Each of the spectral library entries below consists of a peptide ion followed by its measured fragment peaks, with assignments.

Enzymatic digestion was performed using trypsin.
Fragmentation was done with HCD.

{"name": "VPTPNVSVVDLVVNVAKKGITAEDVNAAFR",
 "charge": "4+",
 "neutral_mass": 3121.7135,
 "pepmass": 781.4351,
 "peak_mz": [110.072, 120.081, 129.103, 130.066, 130.087, 136.076, 143.119, 147.113, 159.092, 169.134, 171.114, 175.120, 185.165, 197.130, 199.109, 214.119, 215.141, 242.150, 300.157, 310.177, 326.174, 386.215, 405.729, 441.155, 485.285, 578.309, 614.328, 662.803, 677.371, 696.373, 708.342, 709.344, 710.390, 713.402, 759.876, 760.385, 783.362, 792.402, 794.441, 810.450, 902.493, 909.517, 917.470, 921.451, 952.027, 952.528, 953.498, 967.004, 967.512, 992.479, 1002.069, 1008.544, 1009.498, 1010.474, 1022.611, 1093.522, 1121.630, 1195.544, 1263.637, 1324.601, 1391.734, 1437.678, 1518.764, 1536.760],
 "abundance": [70, 448, 202, 77, 83, 304, 147, 131, 190, 136, 237, 148, 78, 167, 91, 80, 72, 96, 244, 106, 70, 107, 151, 95, 94, 112, 112, 89, 118, 79, 69, 94, 71, 75, 142, 157, 851, 92, 132, 999, 130, 136, 99, 83, 129, 189, 91, 75, 101, 106, 79, 220, 232, 77, 88, 109, 106, 70, 178, 220, 82, 73, 131, 72],
 "annotation": ["", "immonium F", "", "", "", "", "", "", "", "a2", "", "y1", "", "b2", "", "", "", "", "", "", "", "", "", "", "", "y5", "", "", "y6", "y13 2+", "", "", "", "", "", "", "", "y7", "b8", "", "y17 2+", "", "", "y8", "y18 2+", "y18 2+ isotope", "", "", "", "y9", "", "b10", "", "", "", "y10", "b11", "", "y12", "", "y13", "", "", ""]}
Estimated probability: 99%

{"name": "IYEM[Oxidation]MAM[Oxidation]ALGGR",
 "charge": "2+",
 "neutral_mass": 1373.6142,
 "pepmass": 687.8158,
 "peak_mz": [110.072, 120.081, 129.103, 130.087, 136.076, 143.118, 147.114, 157.134, 158.093, 159.077, 159.093, 164.071, 169.134, 171.112, 173.129, 175.120, 181.098, 185.093, 185.129, 186.088, 187.072, 199.181, 201.124, 215.140, 217.138, 219.151, 227.104, 228.136, 235.109, 242.151, 243.134, 249.161, 277.156, 289.164, 300.155, 304.164, 333.195, 473.288, 556.328, 583.265, 620.324, 627.363, 629.332, 661.368, 670.298, 691.358, 715.394, 758.403, 785.416, 822.400, 833.362, 841.438, 856.456, 887.501, 888.483, 889.468, 905.432, 947.406, 970.474, 1002.549, 1018.508, 1034.482, 1076.453, 1129.567],
 "abundance": [278, 508, 528, 185, 999, 108, 334, 213, 156, 203, 138, 160, 113, 98, 108, 515, 246, 109, 129, 100, 331, 98, 117, 138, 104, 123, 138, 101, 134, 138, 132, 449, 178, 259, 133, 137, 96, 146, 104, 122, 132, 204, 115, 104, 369, 227, 98, 222, 112, 167, 235, 105, 177, 223, 153, 136, 248, 429, 209, 124, 107, 228, 349, 175],
 "annotation": ["", "", "", "", "immonium Y", "", "", "", "y1-NH3", "", "", "", "", "", "", "y1", "", "", "", "", "", "", "", "", "", "", "", "int. LGG", "", "int. ALG", "", "a2", "b2", "y3", "", "", "", "y5", "", "", "y6", "y7-CH4SO", "", "", "", "y7", "", "y8-CH4SO", "", "y8", "", "", "", "", "", "", "y9-CH4SO", "", "", "", "", "y10-CH4SO", "", ""]}
Estimated probability: 98%